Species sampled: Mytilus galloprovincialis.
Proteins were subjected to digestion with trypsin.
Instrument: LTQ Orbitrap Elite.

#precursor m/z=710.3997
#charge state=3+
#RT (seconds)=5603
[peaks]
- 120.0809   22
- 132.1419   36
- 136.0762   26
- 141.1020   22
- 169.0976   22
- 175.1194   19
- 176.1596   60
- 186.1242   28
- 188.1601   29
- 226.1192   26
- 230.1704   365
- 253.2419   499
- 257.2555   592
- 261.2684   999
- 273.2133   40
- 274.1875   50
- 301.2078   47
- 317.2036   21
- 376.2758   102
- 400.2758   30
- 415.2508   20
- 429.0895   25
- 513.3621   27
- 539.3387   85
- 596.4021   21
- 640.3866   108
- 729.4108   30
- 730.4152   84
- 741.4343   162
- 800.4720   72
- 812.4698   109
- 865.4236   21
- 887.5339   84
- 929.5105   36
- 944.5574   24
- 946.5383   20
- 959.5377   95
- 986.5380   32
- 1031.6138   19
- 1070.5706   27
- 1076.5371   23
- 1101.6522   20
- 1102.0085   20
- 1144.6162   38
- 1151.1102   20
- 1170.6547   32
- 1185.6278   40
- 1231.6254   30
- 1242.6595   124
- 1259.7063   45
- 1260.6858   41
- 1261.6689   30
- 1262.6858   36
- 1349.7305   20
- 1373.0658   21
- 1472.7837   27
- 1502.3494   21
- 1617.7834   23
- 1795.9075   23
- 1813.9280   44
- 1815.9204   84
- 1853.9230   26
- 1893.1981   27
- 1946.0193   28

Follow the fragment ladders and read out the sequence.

A precursor at m/z 710.3997 with charge 3+ means a neutral mass of 2128.177 Da.

In the y series, reading runs from the C-terminus and begins at water plus a proton (19.018):
y1 376.2758: +357.2580 = K(+229.16)
y2 539.3387: +163.0629 = Y
y3 640.3866: +101.0479 = T
y4 741.4343: +101.0477 = T
y5 812.4698: +71.0355 = A
y6 959.5377: +147.0679 = F
y8 1185.6278: +226.0901 = a gap that may be E + P (this step gives no order)
y9 1242.6595: +57.0317 = G
From the last y ion up to MH+: 886.53 = a stretch of undetermined residues

b fragments, read from the N-terminus, starting with one proton (1.007):
b1 301.2078: +300.2005 = A with the terminal +229.16
b2 415.2508: +114.0430 = N
b4 887.5339: +472.2831 = a gap that may be D + K(+229.16) (this step gives no order)
b5 944.5574: +57.0235 = G
b7 1170.6547: +226.0973 = a gap that may be E + P (this step gives no order)

Reading, N- to C-terminus: (+229.16)-AN[gap 472.2831]G[gap 226.0973]FATTYK(+229.16) (unresolved stretches are given as masses).

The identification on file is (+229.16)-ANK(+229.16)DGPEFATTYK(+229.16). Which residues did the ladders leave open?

- K(+229.16)D: calculated 472.285, observed 472.2831
- PE: calculated 226.095, observed 226.0973
Calculated mass 2128.177 Da; observed 2128.177 Da.

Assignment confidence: very strong, 99%
Peak annotations:
| m/z | ion |
|---|---|
| 376.2758 | y1 +K(+229.16) |
| 539.3387 | y2 +Y |
| 640.3866 | y3 +T |
| 741.4343 | y4 +T |
| 812.4698 | y5 +A |
| 959.5377 | y6 +F |
| 1185.6278 | y8 +PE |
| 1242.6595 | y9 +G |
| 301.2078 | b1 +(+229.16)-A |
| 415.2508 | b2 +N |
| 887.5339 | b4 +K(+229.16)D |
| 944.5574 | b5 +G |
| 1170.6547 | b7 +PE |
| 1070.5706 | y7-H2O |
| 1472.7837 | b10-NH3 |
| 273.2133 | a1 |
| 120.0809 | imm. F |
| 136.0762 | imm. Y |
| 230.1704 | intact tag |